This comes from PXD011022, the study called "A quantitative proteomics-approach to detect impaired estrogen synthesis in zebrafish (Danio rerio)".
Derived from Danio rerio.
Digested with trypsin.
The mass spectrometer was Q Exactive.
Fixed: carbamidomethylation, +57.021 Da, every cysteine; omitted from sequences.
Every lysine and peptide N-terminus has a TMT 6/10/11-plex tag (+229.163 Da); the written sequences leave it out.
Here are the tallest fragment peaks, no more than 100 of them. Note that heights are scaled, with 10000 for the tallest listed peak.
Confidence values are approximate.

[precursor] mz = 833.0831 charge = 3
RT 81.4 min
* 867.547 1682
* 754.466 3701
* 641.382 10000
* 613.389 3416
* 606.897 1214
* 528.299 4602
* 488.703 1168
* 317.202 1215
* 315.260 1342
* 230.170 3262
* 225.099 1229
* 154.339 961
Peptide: SPNIILSDANMEEAVEQSHIA (prob. 90%)
Formula: C103[13C]4H174N27[15N]O38S; Calculated mass: 2496.2369 Da; Error: -3.8 ppm; Share of listed intensity explained: 86%; Cleavages seen: 5 of 20; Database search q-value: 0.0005; Precursor neutral mass: 2496.227 Da
Ions assigned: {"317.202": "b1+", "528.299": "b3+", "641.382": "b4+", "754.466": "b5+", "867.547": "b6+", "613.389": "a4+", "225.099": "SH internal", "230.170": "tag ion"}